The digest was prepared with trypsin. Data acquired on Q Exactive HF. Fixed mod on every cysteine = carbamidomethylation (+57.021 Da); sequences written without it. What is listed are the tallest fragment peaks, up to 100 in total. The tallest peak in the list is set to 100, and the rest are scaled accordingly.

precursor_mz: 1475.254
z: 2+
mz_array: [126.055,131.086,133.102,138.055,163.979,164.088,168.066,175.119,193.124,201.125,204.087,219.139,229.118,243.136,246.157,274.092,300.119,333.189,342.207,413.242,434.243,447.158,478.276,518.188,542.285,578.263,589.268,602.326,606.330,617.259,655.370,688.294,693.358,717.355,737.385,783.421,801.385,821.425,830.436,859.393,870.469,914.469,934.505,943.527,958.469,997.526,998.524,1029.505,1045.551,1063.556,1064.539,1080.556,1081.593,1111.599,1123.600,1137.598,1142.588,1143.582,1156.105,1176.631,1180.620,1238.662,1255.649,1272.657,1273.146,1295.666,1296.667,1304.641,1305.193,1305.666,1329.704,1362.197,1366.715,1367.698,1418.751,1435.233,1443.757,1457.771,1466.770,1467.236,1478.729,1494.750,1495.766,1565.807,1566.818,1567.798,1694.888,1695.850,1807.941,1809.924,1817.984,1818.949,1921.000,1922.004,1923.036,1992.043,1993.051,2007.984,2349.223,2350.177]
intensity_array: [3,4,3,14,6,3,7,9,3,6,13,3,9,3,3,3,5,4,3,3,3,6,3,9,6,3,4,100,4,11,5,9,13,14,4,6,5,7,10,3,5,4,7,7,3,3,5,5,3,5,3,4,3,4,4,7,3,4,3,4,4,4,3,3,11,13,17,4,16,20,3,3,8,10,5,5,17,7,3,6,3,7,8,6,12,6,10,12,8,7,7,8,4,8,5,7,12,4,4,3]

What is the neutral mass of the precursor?
The calculation (m/z − 1.00728) × 2 returns 2948.493 Da.

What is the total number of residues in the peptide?
Residue count: 29.

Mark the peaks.
y1 +R = 175.119, y2 +A = 246.157, y3 +S = 333.189, y4 +T = 434.243, y6 +PA = 602.326, y7 +D = 717.355, y8 +I = 830.436, y9 +I = 943.527, y11 +GH = 1137.598, y12 +T = 1238.662, y13 +G = 1295.666, y14 +A = 1366.715, y15 +Q = 1494.750, y16 +A = 1565.807, y16++ = 783.421, y18 +LE = 1807.941, y19 +L = 1921.000, y20 +A = 1992.043, y22++ +AV = 1081.593, y26++ = 1304.641, b2 +DL = 229.118, b3 +L = 342.207, b8 = 859.393, b9 +V = 958.469, b10 +A = 1029.505, b11 +L = 1142.588, b12 +L = 1255.649, y10-NH3 = 1063.556, y26-CH4SO++ = 1272.657, a2 = 201.125, int(PSD) = 300.119, int(PSDM[Oxidation]) = 447.158, int(PSDM[Oxidation]AV) = 617.259, b11 M+1 = 1143.582, y13 M+1 = 1296.667, y15 M+1 = 1495.766, y19 M+1 = 1922.004, y20 M+1 = 1993.051

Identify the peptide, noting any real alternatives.
#1 DLLPSDM[Oxidation]AVALLEAQAGTGHIIDPATSAR, probability 0.99

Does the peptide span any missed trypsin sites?
There are none.